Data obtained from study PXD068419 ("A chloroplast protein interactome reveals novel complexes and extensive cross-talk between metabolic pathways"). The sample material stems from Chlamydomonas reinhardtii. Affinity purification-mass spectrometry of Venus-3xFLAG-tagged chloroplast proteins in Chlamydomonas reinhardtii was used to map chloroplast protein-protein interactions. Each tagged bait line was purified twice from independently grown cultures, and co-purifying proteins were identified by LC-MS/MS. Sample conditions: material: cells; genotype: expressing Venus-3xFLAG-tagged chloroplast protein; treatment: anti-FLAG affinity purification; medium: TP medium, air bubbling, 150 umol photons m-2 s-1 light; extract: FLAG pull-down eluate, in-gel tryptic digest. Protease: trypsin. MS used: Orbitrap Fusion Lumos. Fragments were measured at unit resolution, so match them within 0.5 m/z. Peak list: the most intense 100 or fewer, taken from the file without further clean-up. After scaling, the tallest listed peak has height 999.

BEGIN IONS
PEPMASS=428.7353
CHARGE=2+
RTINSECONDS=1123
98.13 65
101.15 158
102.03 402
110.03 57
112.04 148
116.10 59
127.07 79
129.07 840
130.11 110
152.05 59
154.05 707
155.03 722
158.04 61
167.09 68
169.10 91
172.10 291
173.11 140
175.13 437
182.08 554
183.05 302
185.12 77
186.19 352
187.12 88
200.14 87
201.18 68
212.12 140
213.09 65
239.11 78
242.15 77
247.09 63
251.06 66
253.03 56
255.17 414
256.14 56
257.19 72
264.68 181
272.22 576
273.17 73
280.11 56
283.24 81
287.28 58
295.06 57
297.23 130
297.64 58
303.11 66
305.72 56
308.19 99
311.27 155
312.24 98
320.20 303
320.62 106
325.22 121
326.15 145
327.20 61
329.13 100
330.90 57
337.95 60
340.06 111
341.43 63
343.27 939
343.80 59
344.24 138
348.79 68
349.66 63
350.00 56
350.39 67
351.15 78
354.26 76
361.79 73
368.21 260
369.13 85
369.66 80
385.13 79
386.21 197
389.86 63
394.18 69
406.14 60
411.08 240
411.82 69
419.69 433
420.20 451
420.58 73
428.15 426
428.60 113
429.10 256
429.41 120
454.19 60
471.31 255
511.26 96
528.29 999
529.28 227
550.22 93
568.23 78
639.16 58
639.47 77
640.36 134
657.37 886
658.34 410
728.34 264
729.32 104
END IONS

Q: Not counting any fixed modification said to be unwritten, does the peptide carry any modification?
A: No, nothing to report.

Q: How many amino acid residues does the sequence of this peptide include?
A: Residues: 8.

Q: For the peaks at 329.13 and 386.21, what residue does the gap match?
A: The residue matching the gap of 57.08 is glycine (G), residue mass 57.02.

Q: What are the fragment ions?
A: 101.15 a1+ | 172.10 a2+ | 175.13 y1+ | 182.08 b2-H2O+ | 200.14 b2+ | 264.68 y5++ | 272.22 y2+ | 325.22 y3-H2O+ | 326.15 y3-NH3+ | 329.13 b3+ | 343.27 y3+ | 368.21 b4-H2O+ | 386.21 b4+ | 419.69 p-H2O++ | 471.31 y4+ | 511.26 y5-NH3+ | 528.29 y5+ | 529.28 y5+ M+1 | 568.23 b6-NH3+ | 640.36 y6-NH3+ | 657.37 y6+ | 658.34 y6+ M+1 | 728.34 y7+ | 729.32 y7+ M+1

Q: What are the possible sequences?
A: QAEGKAPR [99%]

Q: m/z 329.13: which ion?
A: m/z 329.13 is identified as b3+, representing the first 3 residues (QAE), charge 1+.